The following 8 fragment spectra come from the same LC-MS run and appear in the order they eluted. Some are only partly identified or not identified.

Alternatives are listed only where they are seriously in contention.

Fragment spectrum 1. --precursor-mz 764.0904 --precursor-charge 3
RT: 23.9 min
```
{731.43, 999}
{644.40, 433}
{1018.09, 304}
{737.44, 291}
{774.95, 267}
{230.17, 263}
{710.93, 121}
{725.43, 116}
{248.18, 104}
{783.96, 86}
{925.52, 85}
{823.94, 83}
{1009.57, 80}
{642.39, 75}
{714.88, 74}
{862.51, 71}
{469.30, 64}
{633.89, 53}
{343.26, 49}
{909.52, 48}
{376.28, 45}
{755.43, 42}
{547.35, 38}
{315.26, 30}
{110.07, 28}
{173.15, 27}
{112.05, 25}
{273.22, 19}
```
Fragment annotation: 110.07 imm H | 230.17 tag ion | 315.26 a1 | 343.26 b1 | 376.28 y1 | 469.30 b3-98 | 547.35 y4 | 633.89 y8^2+ | 642.39 b8-98^2+ | 644.40 y5 | 710.93 b9-98^2+ | 731.43 precursor-98^3+ | 755.43 y6-17 | 774.95 b10-98^2+ | 823.94 b10^2+ | 862.51 y12^2+ | 909.52 y7 | 925.52 y14-98^2+
Candidate: [+229.1629]-IGS[+79.9663]TENLK[+229.1629]HQPGGGK[+229.1629] (98%)
Protein: Microtubule-associated protein tau (MAPT, P10636); Protein's organism: Homo sapiens; Residues whose order the peaks leave open: G2-S3, T4-L7, H9-Q10

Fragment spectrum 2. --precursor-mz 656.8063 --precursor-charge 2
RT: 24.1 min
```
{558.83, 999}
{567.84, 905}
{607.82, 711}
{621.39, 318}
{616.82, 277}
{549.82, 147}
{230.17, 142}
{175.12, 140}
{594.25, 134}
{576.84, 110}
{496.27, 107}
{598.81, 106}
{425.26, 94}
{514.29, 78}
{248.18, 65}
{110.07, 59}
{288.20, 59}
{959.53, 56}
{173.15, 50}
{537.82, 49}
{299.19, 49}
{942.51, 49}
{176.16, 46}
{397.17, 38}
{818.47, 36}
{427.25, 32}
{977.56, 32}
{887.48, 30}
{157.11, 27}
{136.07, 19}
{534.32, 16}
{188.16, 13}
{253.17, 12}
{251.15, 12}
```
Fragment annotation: 110.07 imm H | 175.12 y1 | 230.17 tag ion | 288.20 y2 | 397.17 b1 | 425.26 y3 | 427.25 b2-98 | 594.25 b3-98 | 607.82 precursor-98^2+ | 621.39 y5 | 818.47 y7-98
Candidate: [+229.1629]-S[+79.9663]QS[+79.9663]PVHLR (99%)
Protein: Msx2-interacting protein (SPEN, Q96T58); Protein's organism: Homo sapiens; Residues whose order the peaks leave open: Q2-S3, P4-V5

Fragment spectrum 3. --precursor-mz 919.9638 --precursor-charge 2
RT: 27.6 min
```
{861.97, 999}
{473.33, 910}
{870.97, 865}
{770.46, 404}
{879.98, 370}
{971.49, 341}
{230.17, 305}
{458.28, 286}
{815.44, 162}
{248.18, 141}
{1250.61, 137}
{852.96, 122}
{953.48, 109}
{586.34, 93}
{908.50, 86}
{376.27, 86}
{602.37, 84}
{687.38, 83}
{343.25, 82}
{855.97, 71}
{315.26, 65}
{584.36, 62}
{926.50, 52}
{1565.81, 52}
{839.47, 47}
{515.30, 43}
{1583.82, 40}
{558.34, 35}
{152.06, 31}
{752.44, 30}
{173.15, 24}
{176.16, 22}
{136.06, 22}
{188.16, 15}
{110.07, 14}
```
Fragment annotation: 230.17 tag ion | 315.26 a1 | 343.25 b1 | 376.27 y1 | 458.28 b2 | 473.33 y2 | 515.30 b3 | 558.34 a4 | 584.36 y3-18 | 586.34 b4 | 602.37 y3 | 687.38 b5 | 752.44 y5-18 | 770.46 y5 | 815.44 b6 | 839.47 y6-98 | 870.97 precursor-98^2+ | 926.50 y7-98 | 971.49 b8-98
Candidate: [+229.1629]-IDGATQSS[+79.9663]PAEPK[+229.1629] (95%)
Protein: Leucine-rich repeat flightless-interacting protein 1 (LRRFIP1, Q32MZ4); Protein's organism: Homo sapiens; Residues whose order the peaks leave open: S7-S8, P9-A10

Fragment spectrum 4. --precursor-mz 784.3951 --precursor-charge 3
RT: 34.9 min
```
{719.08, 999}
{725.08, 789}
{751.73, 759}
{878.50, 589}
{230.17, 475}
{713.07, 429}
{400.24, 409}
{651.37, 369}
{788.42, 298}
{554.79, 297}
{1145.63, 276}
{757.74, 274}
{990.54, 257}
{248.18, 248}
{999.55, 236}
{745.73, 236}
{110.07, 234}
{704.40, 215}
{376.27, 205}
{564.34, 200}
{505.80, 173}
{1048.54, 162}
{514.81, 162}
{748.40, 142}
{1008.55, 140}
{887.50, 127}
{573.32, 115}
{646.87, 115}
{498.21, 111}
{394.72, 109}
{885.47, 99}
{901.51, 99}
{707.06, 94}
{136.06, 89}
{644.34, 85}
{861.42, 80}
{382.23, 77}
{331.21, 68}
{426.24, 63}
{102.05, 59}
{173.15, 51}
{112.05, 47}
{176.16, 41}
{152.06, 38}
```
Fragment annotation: 110.07 imm H | 230.17 tag ion | 331.21 b1 | 376.27 y1 | 394.72 y5^2+ | 400.24 b2-98 | 498.21 b2 | 554.79 b6-98^2+ | 564.34 y3 | 573.32 y8^2+ | 651.37 y4 | 751.73 precursor-98^3+ | 788.42 y5 | 878.50 y12-98^2+ | 901.51 y6 | 1145.63 y8
Candidate: [+229.1629]-TS[+79.9663]PSK[+229.1629]S[+79.9663]PFLHSGMK[+229.1629] (80%); [+229.1629]-TS[+79.9663]PS[+79.9663]K[+229.1629]SPFLHSGMK[+229.1629] (20%)
Same sequence; the site is what is uncertain.
Protein: AT-rich interactive domain-containing protein 1A (ARID1A, O14497); Protein's organism: Homo sapiens

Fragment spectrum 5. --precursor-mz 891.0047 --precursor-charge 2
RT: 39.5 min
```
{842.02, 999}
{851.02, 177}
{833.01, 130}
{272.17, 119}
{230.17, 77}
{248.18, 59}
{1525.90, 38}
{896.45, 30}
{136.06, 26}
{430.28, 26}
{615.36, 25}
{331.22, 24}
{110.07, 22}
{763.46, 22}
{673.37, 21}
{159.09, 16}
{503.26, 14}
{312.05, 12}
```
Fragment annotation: 230.17 tag ion | 272.17 y2 | 331.22 b1 | 430.28 b2 | 615.36 b4 | 842.02 precursor-98^2+
Candidate: [+229.1629]-TVANLLSGK[+229.1629]S[+79.9663]PR (75%); [+229.1629]-TVANLLS[+79.9663]GK[+229.1629]SPR (15%)
Same sequence; the site is what is uncertain.
Protein: Treacle protein (TCOF1, Q13428); Protein's organism: Homo sapiens

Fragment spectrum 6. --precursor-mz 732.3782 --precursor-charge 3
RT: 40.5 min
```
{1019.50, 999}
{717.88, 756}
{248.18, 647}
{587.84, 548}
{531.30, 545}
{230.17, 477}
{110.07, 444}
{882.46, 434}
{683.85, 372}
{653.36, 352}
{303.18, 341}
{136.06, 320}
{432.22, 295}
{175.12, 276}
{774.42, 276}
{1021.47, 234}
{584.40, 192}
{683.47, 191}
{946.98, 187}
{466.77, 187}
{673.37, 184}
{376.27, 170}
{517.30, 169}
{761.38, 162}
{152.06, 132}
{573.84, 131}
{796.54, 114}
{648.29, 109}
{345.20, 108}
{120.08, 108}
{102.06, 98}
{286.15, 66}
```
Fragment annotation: 102.06 imm E | 175.12 y1 | 230.17 tag ion | 286.15 y2-17 | 303.18 y2 | 345.20 b1 | 432.22 y3 | 466.77 b4^2+ | 531.30 b5^2+ | 587.84 b6^2+ | 648.29 y5 | 653.36 b7^2+ | 717.88 b8^2+ | 761.38 y6 | 774.42 b9^2+ | 882.46 b11^2+ | 946.98 b12^2+ | 1021.47 y8
Candidate: [+229.1629]-DK[+229.1629]TEELMELTDEQR (99%)
Protein: Ubiquitin carboxyl-terminal hydrolase 47 (USP47, Q96K76); Protein's organism: Homo sapiens; Residues whose order the peaks leave open: K2-E4, T10-D11

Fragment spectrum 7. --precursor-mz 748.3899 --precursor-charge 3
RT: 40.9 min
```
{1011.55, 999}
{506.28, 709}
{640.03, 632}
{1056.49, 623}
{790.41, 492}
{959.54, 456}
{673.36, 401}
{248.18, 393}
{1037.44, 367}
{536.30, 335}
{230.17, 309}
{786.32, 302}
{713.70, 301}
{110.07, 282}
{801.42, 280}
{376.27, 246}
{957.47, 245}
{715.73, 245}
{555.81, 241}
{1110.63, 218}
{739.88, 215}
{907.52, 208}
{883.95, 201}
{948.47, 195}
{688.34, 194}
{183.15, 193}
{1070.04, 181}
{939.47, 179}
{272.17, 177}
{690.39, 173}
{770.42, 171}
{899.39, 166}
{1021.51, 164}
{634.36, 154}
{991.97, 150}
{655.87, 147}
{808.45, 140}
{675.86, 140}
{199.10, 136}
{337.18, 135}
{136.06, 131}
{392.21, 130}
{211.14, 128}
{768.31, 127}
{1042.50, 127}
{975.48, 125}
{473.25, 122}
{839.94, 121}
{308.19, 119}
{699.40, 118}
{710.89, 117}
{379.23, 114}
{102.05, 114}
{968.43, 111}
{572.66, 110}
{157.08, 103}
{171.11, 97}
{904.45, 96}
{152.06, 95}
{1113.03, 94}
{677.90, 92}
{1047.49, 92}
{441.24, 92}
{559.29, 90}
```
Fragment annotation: 230.17 tag ion | 770.42 y13^2+ | 801.42 b6 | 1011.55 b8 | 1110.63 b9
Candidate: [+229.1629]-C[+57.0215]GASVPIPVPTQVQNYQR (50%)

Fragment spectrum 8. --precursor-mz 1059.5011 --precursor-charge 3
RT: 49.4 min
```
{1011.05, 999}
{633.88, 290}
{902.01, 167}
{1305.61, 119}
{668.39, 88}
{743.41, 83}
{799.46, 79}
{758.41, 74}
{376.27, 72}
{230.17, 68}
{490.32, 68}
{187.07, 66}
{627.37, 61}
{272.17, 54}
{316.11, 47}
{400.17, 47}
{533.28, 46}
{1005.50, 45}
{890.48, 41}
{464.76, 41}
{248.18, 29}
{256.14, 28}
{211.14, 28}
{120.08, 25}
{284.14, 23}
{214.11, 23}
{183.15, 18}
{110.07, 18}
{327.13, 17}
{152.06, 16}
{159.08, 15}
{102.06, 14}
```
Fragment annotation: 102.06 imm E | 110.07 imm H | 120.08 imm F | 230.17 tag ion | 316.11 internal-GEE | 376.27 y1 | 464.76 y6^2+ | 490.32 y2 | 533.28 b3 | 627.37 y3 | 743.41 b5 | 758.41 y4 | 890.48 b6 | 1005.50 b7 | 1305.61 b10
Candidate: [+229.1629]-ESSPLFDDGQPWGEETEDGIMHNK[+229.1629] (90%)
Protein: Kinetochore protein NDC80 homolog (NDC80, O14777); Protein's organism: Homo sapiens; Residues whose order the peaks leave open: E1-S3, P4-L5, D8-Q10, P11-D18, G19-I20

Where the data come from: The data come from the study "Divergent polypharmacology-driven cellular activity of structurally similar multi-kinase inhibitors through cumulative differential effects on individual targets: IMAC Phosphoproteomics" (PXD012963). Material from Homo sapiens was analysed. The study compares two structurally related multi-kinase inhibitors, foretinib and cabozantinib, in lung cancer cells to explain their different anticancer activity. This dataset holds IMAC phosphoproteomics of H1155 cells treated with either drug or DMSO in duplicate, with all six samples combined in one TMT 6-plex pool and split into fractions. Sample conditions: strain: NCI-H1155; material: cells; health: lung cancer cell line; dose: 1 µM; time: 3 h; extract: IMAC phosphopeptide enrichment; tmt channels: DMSO vehicle, foretinib, cabozantinib (duplicates each). Digestion enzyme: trypsin. Data acquired on Q Exactive.